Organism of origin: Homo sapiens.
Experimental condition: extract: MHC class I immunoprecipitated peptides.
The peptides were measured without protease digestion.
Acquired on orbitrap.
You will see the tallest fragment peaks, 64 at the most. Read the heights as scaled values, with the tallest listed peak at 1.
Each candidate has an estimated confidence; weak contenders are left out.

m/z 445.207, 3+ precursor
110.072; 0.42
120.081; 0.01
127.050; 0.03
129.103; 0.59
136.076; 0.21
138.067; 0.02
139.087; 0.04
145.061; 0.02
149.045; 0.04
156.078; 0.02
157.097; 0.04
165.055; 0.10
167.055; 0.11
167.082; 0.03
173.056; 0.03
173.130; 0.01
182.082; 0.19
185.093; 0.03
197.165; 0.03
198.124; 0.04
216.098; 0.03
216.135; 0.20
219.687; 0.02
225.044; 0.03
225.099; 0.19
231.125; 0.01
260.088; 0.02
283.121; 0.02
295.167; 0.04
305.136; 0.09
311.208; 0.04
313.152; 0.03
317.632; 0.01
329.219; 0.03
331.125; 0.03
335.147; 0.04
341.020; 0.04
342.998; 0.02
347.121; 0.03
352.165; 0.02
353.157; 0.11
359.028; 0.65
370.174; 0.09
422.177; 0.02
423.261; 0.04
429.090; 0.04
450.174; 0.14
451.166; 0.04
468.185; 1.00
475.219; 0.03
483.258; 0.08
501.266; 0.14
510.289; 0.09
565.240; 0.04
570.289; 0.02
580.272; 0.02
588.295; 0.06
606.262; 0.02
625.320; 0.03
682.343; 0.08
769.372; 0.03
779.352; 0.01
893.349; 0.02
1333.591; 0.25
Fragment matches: imm. H at 110.072, internal SG-H2O at 127.050, imm. Y at 136.076, internal SG at 145.061, internal PS-CO at 157.097, internal PS-H2O at 167.082, internal GD at 173.056, y(1) at 182.082, internal PS at 185.093, internal SK-H2O at 198.124, internal SQ at 216.098, internal SK at 216.135, b(2) at 225.099, internal SGD at 260.088, b(5)++ at 283.121, y(2) at 295.167, internal SKL-H2O at 311.208, b(6)-H2O++ at 317.632, internal SKL at 329.219, internal SQD at 331.125, b(3)-H2O at 335.147, internal SGDS at 347.121, b(3) at 353.157, y(3) at 423.261, b(4)-H2O at 450.174, b(4) at 468.185, y(4) at 510.289, b(5) at 565.240, y(5) at 625.320, y(6) at 682.343, y(7) at 769.372, b(9)-H2O at 893.349
Candidate: HSQDPSGDSKLY [0.99]
Explained intensity: 55% | Bond coverage: 10 of 11 | Species: Homo sapiens | Stretches of unproven order: H1-S2